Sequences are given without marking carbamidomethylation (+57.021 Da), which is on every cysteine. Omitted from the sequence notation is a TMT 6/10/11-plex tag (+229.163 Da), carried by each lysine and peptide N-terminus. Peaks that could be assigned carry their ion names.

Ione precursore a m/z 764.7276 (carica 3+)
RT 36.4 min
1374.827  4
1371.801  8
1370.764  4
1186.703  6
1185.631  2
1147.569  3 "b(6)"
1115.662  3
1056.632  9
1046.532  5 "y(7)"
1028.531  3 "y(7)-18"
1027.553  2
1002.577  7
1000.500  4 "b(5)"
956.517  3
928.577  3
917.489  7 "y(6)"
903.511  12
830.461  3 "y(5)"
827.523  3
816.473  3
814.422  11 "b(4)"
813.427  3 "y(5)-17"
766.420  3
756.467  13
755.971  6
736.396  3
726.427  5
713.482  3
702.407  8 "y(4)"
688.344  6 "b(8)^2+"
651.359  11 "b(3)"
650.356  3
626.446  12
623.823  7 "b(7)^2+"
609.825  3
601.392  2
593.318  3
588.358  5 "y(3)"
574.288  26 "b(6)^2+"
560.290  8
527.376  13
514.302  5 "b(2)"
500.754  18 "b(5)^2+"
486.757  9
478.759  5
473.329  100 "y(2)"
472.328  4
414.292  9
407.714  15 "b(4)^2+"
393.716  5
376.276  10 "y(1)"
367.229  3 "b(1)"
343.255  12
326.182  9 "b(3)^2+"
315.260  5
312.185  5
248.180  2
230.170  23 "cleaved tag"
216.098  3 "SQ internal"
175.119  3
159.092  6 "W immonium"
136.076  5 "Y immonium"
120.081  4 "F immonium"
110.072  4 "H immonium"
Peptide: HFHYWFVESQNDPK
Assignment confidence: confident
Modifications: only the fixed ones; Elemental formula: C103[13C]8H152N24[15N]2O27; Mass error: +3.5 ppm
Probable co-eluting peptide: LALVSNTQPK (2+, m/z 764.98): b(2) at 414.292, b(3) at 527.376, y(3) at 601.392, b(4) at 626.446, y(5) at 816.473, b(6) at 827.523, y(6) at 903.511, y(7) at 1002.577, b(8) at 1056.632, y(8) at 1115.662, y(9) at 1186.703

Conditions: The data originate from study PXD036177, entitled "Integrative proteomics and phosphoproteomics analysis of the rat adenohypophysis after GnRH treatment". Biological source: Rattus norvegicus. Sample conditions: material: adenohypophysis; multiplexed conditions: negative control and GnRH (gonadorelin) treated. The protein sample was treated with trypsin for digestion. Which instrument and fragmentation? Q Exactive HF and HCD.